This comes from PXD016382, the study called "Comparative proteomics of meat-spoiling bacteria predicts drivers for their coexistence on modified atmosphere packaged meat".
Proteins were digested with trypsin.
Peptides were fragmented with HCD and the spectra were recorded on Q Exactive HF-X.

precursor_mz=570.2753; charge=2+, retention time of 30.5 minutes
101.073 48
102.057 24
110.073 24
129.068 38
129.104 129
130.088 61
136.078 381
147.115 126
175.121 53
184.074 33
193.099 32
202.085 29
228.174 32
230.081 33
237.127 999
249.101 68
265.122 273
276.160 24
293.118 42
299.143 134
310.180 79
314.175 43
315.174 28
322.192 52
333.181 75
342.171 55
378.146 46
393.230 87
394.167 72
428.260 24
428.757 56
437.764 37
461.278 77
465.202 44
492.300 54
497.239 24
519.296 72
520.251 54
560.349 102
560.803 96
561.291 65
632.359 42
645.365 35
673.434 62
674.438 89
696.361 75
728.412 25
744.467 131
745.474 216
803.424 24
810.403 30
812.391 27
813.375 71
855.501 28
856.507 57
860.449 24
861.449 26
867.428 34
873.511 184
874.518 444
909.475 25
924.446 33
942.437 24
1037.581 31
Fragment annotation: 175.121 is y1, 322.192 is y2, 393.230 is y3, 492.300 is y4, 696.361 is y6, 810.403 is y7, 867.428 is y8, 924.446 is y9, 129.068 is b2, 632.359 is y6-CH4SO, 803.424 is y8-CH4SO, 860.449 is y9-CH4SO, 497.239 is y10-H2O^2, 101.073 is a2, 861.449 is y9-CH4SO+i
Peptide candidates:
- AGSGGNGM[+15.9949]VAFR (strong, 90%)
Mass error: +15.0 ppm
Bonds covered: 9 of 11
Organism: Carnobacterium maltaromaticum
Measured neutral mass: 1138.536 Da
Probable second peptide in the scan: TYEAIVKGEK [z=2] - 147.115 is y1, 265.122 is b2, 276.160 is y2, 333.181 is y3, 394.167 is b3, 461.278 is y4, 465.202 is b4, 560.349 is y5, 673.434 is y6, 744.467 is y7, 873.511 is y8